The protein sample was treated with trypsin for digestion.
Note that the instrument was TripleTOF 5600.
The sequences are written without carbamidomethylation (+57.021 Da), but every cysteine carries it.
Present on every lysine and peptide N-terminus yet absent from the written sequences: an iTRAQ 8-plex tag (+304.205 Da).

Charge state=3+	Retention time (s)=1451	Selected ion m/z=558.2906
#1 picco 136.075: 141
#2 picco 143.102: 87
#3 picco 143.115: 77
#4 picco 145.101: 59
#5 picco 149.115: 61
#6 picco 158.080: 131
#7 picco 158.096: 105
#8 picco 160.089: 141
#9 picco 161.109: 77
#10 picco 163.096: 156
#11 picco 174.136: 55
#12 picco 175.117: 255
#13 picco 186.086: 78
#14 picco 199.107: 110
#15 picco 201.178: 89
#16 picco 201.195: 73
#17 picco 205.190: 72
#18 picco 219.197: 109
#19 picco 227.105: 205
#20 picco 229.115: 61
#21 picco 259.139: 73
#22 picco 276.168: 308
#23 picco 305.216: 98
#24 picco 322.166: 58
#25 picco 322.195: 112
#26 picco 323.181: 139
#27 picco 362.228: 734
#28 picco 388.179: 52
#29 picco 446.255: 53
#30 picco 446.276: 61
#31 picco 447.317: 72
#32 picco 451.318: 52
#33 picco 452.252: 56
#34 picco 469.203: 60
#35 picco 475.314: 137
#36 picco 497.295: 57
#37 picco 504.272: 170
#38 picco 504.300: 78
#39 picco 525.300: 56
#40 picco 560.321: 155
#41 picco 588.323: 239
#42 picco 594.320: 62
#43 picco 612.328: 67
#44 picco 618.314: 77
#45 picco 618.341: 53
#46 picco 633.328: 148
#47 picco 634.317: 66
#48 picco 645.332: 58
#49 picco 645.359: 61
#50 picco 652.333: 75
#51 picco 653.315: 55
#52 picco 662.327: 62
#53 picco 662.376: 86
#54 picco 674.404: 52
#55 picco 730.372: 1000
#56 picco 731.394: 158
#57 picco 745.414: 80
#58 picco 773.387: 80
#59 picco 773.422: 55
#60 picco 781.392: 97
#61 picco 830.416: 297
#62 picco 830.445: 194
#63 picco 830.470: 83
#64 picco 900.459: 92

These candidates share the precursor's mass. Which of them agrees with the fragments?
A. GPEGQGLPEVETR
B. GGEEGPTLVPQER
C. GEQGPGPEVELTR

It's A: GPEGQGLPEVETR. Number of matched b and y ions: 10 for A, 2 for B and 5 for C.

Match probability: 0.99
Fragment ions: 175.117 is y1 | 186.086 is internal-GQ | 199.107 is internal-PE-CO | 227.105 is internal-PE | 259.139 is y2-NH3 | 276.168 is y2 | 362.228 is b1 | 388.179 is y3-NH3 | 469.203 is internal-PEGQG | 504.272 is y4 | 588.323 is b3 | 633.328 is y5 | 645.359 is b4 | 730.372 is y6 | 745.414 is a5 | 773.422 is b5 | 830.445 is b6